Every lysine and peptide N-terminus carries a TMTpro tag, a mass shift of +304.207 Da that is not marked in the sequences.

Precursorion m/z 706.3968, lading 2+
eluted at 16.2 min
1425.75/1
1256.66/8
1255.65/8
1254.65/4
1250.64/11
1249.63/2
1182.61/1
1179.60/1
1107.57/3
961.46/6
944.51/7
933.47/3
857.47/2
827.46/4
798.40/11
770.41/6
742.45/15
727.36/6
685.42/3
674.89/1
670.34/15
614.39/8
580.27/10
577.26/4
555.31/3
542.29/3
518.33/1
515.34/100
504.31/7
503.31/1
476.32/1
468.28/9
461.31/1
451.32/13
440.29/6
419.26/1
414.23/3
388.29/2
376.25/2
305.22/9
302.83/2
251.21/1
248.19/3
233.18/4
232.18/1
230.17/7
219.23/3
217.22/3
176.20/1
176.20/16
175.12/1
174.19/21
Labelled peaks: 305.22 = cleaved tag, 440.29 = a1, 451.32 = y1, 468.28 = b1, 555.31 = b2, 614.39 = y2, 670.34 = b3, 685.42 = y3, 727.36 = b4, 742.45 = y4, 770.41 = a5, 798.40 = b5, 857.47 = y5, 933.47 = a6, 944.51 = y6, 961.46 = b6
ID: YSDGAYK (prob. 99%)
Share of listed intensity explained: 33%
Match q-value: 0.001
Protein match: CKLF-like MARVEL transmembrane domain-containing protein 3 (Cmtm3, Q99LJ5)
Taxon: Mus musculus
Residues the ladder does not order: none

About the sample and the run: Source species: Mus musculus. Recorded for this sample: run type: fraction series; material: white adipose tissue; fraction: basic pH reverse phase fraction 26. Proteins were proteolysed with trypsin. Setup: Q Exactive HF, HCD.